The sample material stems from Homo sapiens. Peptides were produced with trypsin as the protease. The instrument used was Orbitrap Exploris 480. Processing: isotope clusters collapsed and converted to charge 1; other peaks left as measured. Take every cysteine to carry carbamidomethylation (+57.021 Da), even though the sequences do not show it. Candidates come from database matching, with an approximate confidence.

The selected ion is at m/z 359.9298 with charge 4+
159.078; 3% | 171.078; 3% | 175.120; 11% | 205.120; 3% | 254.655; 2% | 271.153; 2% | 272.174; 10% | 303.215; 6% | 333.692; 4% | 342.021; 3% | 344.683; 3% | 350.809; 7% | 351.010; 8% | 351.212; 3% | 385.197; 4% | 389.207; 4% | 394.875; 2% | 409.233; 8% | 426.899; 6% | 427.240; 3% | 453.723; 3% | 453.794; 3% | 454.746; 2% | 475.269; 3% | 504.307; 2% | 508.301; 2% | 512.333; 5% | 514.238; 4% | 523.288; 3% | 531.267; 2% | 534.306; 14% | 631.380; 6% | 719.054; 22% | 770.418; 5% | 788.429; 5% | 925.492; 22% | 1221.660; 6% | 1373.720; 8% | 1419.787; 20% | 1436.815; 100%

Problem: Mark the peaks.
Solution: 175.12 y1, 272.17 y2, 409.23 y3, 205.12 y3^2, 508.30 y4, 254.66 y4^2, 333.69 y6^2, 271.15 b2, 385.20 b3, 514.24 b4, 389.21 y7-H2O^2, 453.72 y8-NH3^2

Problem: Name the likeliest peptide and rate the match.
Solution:
1. NRNEQESAVHPR 0.99

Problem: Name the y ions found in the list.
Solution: y1, y2, y3, y4 and y6.

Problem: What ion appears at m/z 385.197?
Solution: m/z: 385.197 | Ion: b3 | Description: the first 3 residues (NRN), charge 1+

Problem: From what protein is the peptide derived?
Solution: Drebrin-like protein (DBNL, Q9UJU6), residues 247 to 258.

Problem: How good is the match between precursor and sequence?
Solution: A theoretical m/z of 359.9302 puts the error at -1.1 ppm.